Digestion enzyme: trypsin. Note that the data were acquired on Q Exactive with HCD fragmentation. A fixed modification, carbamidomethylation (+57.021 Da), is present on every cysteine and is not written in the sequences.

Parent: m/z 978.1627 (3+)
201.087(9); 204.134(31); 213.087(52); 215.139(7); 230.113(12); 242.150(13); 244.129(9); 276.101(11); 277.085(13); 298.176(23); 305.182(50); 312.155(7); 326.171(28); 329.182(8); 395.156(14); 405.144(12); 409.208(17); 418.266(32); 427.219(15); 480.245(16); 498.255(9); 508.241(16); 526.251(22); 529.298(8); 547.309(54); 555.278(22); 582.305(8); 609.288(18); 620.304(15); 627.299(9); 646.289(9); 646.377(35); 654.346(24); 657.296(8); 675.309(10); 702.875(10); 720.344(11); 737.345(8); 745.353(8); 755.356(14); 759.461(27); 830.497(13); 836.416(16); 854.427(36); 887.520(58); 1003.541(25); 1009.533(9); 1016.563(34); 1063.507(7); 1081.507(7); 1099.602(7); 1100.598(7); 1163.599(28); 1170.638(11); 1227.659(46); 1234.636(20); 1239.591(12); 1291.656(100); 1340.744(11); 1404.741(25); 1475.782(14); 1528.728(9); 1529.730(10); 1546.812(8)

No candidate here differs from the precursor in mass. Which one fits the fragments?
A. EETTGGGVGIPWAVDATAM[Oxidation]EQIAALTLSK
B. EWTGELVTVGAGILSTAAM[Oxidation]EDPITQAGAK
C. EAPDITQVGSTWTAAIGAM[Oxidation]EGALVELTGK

The answer is EAPDITQVGSTWTAAIGAM[Oxidation]EGALVELTGK, option C. b and y ion matches: 0 for A, 0 for B and 23 for C.

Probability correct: 0.99
Fragment assignments:
m/z 1291.656: y13
m/z 887.520: y9
m/z 547.309: y5
m/z 213.087: int. PD
m/z 305.182: y3
m/z 1227.659: y13-64
m/z 854.427: b8
m/z 646.377: y6
m/z 1016.563: y10
m/z 418.266: y4
m/z 204.134: y2
m/z 1163.599: y11
m/z 326.171: int. PDI
m/z 759.461: y7
m/z 1404.741: y14
m/z 654.346: int. PDITQV
m/z 526.251: b5
m/z 555.278: int. PDITQ
m/z 1234.636: y12
m/z 609.288: b6-18
m/z 836.416: b8-18
m/z 508.241: b5-18
m/z 427.219: int. PDIT
m/z 755.356: b7
m/z 1475.782: y15
m/z 395.156: b4-18
m/z 830.497: y8
m/z 277.085: int. M[Oxidation]E
m/z 242.150: int. AIG
m/z 230.113: int. TQ
m/z 405.144: int. GAM[Oxidation]E
m/z 1340.744: y14-64
m/z 1170.638: y12-64
m/z 276.101: int. GAM[Oxidation]
m/z 702.875: y14^2+
m/z 1529.730: b15 isotope
m/z 244.129: int. VGS
m/z 1528.728: b15
m/z 627.299: b6
m/z 201.087: b2
m/z 498.255: a5
m/z 529.298: y5-18
m/z 582.305: y11^2+
m/z 329.182: int. TQV
m/z 737.345: b7-18
m/z 1546.812: y16
m/z 1100.598: y11-64 isotope
m/z 1081.507: b11-18
m/z 215.139: int. IT
m/z 1099.602: y11-64